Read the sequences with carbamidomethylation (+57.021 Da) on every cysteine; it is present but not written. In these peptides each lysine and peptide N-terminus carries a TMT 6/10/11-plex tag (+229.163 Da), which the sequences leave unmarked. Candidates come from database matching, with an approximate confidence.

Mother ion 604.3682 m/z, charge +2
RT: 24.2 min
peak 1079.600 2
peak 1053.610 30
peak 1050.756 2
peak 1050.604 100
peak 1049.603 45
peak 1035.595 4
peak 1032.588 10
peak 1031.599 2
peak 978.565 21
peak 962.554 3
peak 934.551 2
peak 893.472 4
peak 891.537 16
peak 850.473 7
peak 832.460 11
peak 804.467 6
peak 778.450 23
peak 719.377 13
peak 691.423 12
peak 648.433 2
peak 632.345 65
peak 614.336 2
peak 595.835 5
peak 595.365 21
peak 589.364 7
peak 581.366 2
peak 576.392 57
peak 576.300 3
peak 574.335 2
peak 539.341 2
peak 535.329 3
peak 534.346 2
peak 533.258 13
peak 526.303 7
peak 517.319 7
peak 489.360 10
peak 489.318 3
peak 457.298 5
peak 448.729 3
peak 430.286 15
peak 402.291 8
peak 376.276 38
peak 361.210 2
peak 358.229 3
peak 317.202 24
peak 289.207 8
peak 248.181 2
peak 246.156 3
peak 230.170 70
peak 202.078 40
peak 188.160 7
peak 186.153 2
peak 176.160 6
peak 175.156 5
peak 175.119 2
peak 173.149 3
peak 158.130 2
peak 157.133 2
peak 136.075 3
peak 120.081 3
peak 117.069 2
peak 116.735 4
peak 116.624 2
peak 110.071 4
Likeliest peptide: SLSDSLK [0.95]
Molecular formula: C47[13C]8H96N10[15N]2O17 | Theoretical neutral mass: 1206.7225 Da | Precursor mass error: -0.6 ppm | Cleavages seen: 6 of 6 | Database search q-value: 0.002 | Observed mass: 1206.722 Da | Residues whose order the peaks leave open: none
Matched peaks:
mz,ion
230.170,whole tag
632.345,b(4)
576.392,y(3)
376.276,y(1)
317.202,b(1)
778.450,y(5)
595.365,precursor-H2O²⁺
891.537,y(6)
430.286,b(2)
719.377,b(5)
691.423,y(4)
832.460,b(6)
489.360,y(2)
289.207,a(1)
402.291,a(2)
517.319,b(3)
804.467,a(6)
614.336,b(4)-H2O

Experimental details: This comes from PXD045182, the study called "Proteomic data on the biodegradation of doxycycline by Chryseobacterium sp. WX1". Sample species: Chryseobacterium sp. P567. Sample details: strain: WX1; material: cells; time: 24 h; medium: doxycycline degradation medium. Digestion protease: trypsin. Peptides were fragmented with HCD and the spectra were recorded on Orbitrap Exploris 480.